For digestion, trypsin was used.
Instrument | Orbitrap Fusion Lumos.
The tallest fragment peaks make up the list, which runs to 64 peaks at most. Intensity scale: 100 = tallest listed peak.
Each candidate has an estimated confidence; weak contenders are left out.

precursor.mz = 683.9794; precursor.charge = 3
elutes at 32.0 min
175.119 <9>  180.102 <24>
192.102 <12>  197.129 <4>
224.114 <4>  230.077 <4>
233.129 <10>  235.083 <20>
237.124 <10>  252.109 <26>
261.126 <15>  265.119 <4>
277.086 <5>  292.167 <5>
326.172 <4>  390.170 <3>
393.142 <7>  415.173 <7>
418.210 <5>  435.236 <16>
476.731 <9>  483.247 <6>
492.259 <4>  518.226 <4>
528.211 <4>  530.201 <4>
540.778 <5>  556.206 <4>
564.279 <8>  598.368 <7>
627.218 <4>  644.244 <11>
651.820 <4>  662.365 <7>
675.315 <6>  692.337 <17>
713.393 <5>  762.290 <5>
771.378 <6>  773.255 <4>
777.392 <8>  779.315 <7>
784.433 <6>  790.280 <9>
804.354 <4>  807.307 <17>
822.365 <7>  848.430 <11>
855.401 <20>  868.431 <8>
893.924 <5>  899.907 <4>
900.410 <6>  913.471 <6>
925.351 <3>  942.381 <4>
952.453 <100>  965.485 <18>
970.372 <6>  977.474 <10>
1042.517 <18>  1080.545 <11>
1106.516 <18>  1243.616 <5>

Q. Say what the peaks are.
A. 175.12 y_1, 224.11 a_2, 230.08 int DN, 235.08 b_2-NH3, 252.11 b_2, 292.17 int YK, 393.14 int YDN, 415.17 b_3, 418.21 y_3-NH3, 435.24 y_3, 476.73 y_7++, 518.23 int PYQE, 530.20 b_4, 540.78 y_8++, 556.21 int YDNY, 564.28 y_4, 627.22 b_5-NH3, 644.24 b_5, 675.32 y_5-NH3, 692.34 y_5, 779.32 a_6, 790.28 b_6-NH3, 807.31 b_6, 855.40 y_6, 899.91 y_13++, 900.41 y_13++ isotope, 942.38 a_7, 952.45 y_7, 970.37 b_7, 1080.55 y_8, 1243.62 y_9

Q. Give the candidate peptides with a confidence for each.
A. NHYDNYYKPYQEPYR 0.90

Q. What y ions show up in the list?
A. y1, y3, y4, y5, y6, y7, y8, y9 and y13.

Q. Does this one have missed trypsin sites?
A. Zero.